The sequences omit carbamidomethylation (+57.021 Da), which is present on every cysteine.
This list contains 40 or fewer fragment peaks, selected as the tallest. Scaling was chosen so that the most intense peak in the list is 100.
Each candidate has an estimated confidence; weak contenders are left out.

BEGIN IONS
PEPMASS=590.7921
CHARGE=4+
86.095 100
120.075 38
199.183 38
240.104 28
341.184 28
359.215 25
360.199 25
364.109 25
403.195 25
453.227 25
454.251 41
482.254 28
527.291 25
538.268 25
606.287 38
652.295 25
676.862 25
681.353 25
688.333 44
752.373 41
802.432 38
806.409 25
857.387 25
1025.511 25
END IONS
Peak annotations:
- immonium L/I, 86.095
- b5++, 341.184
- b9++, 538.268
- y15+++, 606.287
- b5, 681.353
- b6, 752.373
- y6-H2O, 806.409
- y8, 1025.511
Interpretation: (ac)-MRTLHAVSHPYSNSMRFQR
How sure: strong, 90%
Modifications: acetylation on the N-terminus
Calculated mass: 2359.1426 Da
Intensity explained: 39%
Cleavages seen: 5 of 18
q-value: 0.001
Measured neutral mass: 2359.139 Da

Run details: Sample: Homo sapiens. Experimental condition: strain: 585A1 induced pluripotent stem cell line; material: cells. Protease for the digest: trypsin. The instrument in this experiment was TripleTOF 5600.